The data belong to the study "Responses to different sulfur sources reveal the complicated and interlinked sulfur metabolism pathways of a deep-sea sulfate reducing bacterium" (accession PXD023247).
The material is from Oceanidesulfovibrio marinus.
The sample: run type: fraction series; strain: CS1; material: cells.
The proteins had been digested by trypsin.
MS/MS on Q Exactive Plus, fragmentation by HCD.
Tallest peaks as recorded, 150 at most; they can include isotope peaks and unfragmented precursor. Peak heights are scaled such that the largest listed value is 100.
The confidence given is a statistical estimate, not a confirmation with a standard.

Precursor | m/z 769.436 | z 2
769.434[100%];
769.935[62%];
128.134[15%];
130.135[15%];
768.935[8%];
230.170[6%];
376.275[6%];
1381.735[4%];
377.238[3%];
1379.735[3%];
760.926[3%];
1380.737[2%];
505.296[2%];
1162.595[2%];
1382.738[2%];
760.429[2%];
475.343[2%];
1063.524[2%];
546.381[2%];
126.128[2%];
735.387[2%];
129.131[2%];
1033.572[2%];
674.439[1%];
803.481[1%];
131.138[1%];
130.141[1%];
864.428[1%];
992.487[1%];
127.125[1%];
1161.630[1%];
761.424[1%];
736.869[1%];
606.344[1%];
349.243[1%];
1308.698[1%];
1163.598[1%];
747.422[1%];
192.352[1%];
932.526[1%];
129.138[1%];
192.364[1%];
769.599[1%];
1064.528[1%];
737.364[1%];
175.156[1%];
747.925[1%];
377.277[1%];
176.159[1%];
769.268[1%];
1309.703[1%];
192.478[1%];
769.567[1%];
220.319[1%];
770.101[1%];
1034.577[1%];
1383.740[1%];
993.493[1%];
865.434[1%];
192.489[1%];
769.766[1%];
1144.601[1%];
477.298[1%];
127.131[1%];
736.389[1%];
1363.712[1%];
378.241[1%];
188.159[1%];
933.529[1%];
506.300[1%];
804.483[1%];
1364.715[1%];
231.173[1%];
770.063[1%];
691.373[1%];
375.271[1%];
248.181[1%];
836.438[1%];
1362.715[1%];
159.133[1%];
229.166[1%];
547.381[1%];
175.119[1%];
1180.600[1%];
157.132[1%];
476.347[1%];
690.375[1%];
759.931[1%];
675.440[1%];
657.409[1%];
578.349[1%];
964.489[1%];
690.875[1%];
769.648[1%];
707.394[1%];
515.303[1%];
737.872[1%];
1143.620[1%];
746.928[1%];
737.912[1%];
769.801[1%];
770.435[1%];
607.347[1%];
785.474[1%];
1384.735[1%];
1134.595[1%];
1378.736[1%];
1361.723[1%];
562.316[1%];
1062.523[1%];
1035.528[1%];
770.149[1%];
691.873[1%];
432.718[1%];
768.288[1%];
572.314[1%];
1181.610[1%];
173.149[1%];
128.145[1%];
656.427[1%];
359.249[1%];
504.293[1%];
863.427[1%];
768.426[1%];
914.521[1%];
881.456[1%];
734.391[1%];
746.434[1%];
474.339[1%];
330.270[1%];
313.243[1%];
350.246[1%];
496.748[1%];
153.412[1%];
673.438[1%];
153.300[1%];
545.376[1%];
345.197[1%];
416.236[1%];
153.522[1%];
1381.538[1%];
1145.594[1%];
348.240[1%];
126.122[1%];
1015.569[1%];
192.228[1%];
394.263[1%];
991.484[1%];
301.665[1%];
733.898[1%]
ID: [TMT6plex]-FQTEEQAVK[TMT6plex] [99%]
Chemical formula: C63[13C]8H114N14[15N]2O21
Theoretical neutral mass: 1536.8554 Da
Intensity explained: 65%
Neutral mass: 1536.857 Da
Fragment ions: 769.434 parent(2+), 128.134 tag reporter, 130.135 tag reporter, 230.170 cleaved tag, 376.275 y1, 377.238 b1, 760.926 parent-NH3(2+), 505.296 b2, 1162.595 b8, 760.429 parent-H2O(2+), 475.343 y2, 1063.524 b7, 546.381 y3, 126.128 tag reporter, 735.387 b4, 129.131 tag reporter, 1033.572 y7, 674.439 y4, 803.481 y5, 131.138 tag reporter, 130.141 tag reporter, 864.428 b5, 992.487 b6, 127.125 tag reporter, 1161.630 y8, 761.424 parent-NH3(2+)+i, 606.344 b3, 349.243 a1, 1163.598 b8+i, 932.526 y6, 129.138 tag reporter, 1064.528 b7+i, 377.277 y1+i, 1034.577 y7+i, 993.493 b6+i, 865.434 b5+i, 477.298 a2, 127.131 tag reporter, 736.389 b4+i, 378.241 b1+i, 933.529 y6+i, 506.300 b2+i, 804.483 y5+i, 231.173 cleaved tag+i, 836.438 a5, 547.381 y3+i, 476.347 y2+i, 675.440 y4+i, 657.409 y4-NH3, 578.349 a3, 964.489 a6, 707.394 a4, 1143.620 y8-H2O, 607.347 b3+i, 785.474 y5-H2O, 1134.595 a8, 1035.528 a7, 572.314 y8-H2O(2+), 656.427 y4-H2O, 359.249 y1-NH3, 914.521 y6-H2O, 350.246 a1+i, 126.122 tag reporter, 1015.569 y7-H2O